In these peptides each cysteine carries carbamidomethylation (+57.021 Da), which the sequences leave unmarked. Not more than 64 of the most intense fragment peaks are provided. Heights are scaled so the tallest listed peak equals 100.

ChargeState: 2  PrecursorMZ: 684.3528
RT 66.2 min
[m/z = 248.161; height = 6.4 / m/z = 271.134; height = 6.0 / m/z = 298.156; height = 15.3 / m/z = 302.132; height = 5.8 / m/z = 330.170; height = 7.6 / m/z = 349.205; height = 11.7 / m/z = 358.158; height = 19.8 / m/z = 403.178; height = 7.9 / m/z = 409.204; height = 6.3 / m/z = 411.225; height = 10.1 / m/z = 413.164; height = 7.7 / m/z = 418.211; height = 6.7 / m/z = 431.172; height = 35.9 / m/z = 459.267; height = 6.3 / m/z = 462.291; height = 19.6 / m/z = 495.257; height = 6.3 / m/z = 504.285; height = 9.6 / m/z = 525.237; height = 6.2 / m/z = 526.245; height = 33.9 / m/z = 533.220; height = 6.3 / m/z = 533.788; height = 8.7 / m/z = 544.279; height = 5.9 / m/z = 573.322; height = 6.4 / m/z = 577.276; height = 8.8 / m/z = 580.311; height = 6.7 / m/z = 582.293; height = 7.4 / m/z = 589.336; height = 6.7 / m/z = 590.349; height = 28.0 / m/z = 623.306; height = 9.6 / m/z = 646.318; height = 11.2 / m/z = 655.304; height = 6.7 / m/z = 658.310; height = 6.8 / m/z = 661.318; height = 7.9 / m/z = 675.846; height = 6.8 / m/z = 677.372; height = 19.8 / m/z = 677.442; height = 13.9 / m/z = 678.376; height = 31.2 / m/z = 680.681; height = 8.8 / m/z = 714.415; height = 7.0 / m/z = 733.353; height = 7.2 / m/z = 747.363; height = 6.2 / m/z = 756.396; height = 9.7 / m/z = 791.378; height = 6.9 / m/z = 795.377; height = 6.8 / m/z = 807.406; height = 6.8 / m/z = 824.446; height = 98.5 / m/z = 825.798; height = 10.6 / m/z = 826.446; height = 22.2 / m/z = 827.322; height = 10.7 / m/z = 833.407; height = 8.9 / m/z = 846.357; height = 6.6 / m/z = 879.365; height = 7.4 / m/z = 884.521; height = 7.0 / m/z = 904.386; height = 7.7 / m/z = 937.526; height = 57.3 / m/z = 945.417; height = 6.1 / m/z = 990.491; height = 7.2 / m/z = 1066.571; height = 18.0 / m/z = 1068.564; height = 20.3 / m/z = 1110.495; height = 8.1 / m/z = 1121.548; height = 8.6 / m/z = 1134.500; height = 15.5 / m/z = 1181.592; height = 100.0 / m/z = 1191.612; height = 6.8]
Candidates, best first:
- SVDELFSQITTK (99%)
Error: -5.1 ppm | Intensity explained: 55% | Measured neutral mass: 1366.691 Da | Residues whose order the peaks leave open: S1-V2, T11-K12
Explained peaks: 248.16 = y2; 302.13 = b3; 349.21 = y3; 358.16 = DEL internal; 403.18 = a4; 413.16 = b4-H2O; 431.17 = b4; 462.29 = y4; 526.25 = b5-H2O; 533.79 = y9++; 573.32 = y5-NH3; 582.29 = y10-H2O++; 590.35 = y5; 675.85 = parent-NH3++; 677.37 = y6; 807.41 = y7-NH3; 824.45 = y7; 937.53 = y8; 1066.57 = y9; 1181.59 = y10

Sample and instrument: The proteins underwent trypsin digestion. Acquired on timsTOF Pro.